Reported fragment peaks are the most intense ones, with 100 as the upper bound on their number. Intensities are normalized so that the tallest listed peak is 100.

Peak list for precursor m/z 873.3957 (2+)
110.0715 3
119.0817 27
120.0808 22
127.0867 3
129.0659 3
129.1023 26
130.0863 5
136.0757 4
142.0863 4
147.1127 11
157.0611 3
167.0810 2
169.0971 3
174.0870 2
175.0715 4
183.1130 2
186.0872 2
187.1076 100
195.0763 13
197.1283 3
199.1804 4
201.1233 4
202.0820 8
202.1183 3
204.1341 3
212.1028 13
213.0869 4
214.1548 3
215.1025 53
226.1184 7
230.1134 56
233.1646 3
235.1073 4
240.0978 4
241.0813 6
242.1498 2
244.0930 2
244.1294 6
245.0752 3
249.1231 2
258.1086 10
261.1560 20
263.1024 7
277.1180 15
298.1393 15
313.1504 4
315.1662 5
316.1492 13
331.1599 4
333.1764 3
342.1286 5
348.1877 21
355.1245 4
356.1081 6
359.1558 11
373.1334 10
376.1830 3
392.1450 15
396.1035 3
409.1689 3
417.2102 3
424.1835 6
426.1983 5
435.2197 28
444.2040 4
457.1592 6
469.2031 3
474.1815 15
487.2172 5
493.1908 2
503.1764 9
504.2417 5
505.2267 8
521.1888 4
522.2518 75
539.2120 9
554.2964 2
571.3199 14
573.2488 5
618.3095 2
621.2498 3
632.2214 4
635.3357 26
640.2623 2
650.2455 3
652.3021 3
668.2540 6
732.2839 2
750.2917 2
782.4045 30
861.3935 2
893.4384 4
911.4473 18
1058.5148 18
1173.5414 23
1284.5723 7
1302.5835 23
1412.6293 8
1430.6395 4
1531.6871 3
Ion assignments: {"147.1127": "y1 +K", "261.1560": "y2 +N", "348.1877": "y3 +S", "435.2197": "y4 +S", "522.2518": "y5 +S", "635.3357": "y6 +I", "782.4045": "y7 +F", "911.4473": "y8 +E", "1058.5148": "y9 +F", "1173.5414": "y10 +D", "1302.5835": "y11 +E", "1430.6395": "y12 +Q", "1531.6871": "y13 +T", "215.1025": "b2 +DV", "316.1492": "b3 +T", "444.2040": "b4 +Q", "573.2488": "b5 +E", "129.1023": "y1-H2O", "130.0863": "y1-NH3", "244.1294": "y2-NH3", "331.1599": "y3-NH3", "417.2102": "y4-H2O", "504.2417": "y5-H2O", "505.2267": "y5-NH3", "618.3095": "y6-NH3", "893.4384": "y8-H2O", "1284.5723": "y11-H2O", "1412.6293": "y12-H2O", "298.1393": "b3-H2O", "426.1983": "b4-H2O", "187.1076": "a2", "157.0611": "internal-SS-H2O", "174.0870": "internal-SN-CO", "175.0715": "internal-SS", "183.1130": "internal-VT-H2O", "201.1233": "internal-VT", "202.0820": "internal-SN", "202.1183": "internal-TQ-CO", "212.1028": "internal-TQ-H2O", "230.1134": "internal-TQ", "235.1073": "internal-DF-CO", "240.0978": "internal-QE-H2O", "245.0752": "internal-ED", "249.1231": "internal-FE-CO", "258.1086": "internal-QE", "263.1024": "internal-DF", "277.1180": "internal-FE", "355.1245": "internal-QED-H2O", "359.1558": "internal-TQE", "373.1334": "internal-QED", "392.1450": "internal-EDF", "424.1835": "internal-FEF", "474.1815": "internal-TQED", "521.1888": "internal-EDFE", "539.2120": "internal-DFEF", "120.0808": "immonium F"}
Assignment: DVTQEDFEFISSSNK
Confidence in the match: almost certain, 99%
Monoisotopic mass: 1744.7792 Da
Cleavages seen: 13 of 14

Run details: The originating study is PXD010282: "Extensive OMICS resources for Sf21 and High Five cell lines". Organisms in this study: Spodoptera frugiperda and Trichoplusia ni. Enzyme used for proteolysis: trypsin. Processing: isotope clusters collapsed and converted to charge 1; other peaks left as measured.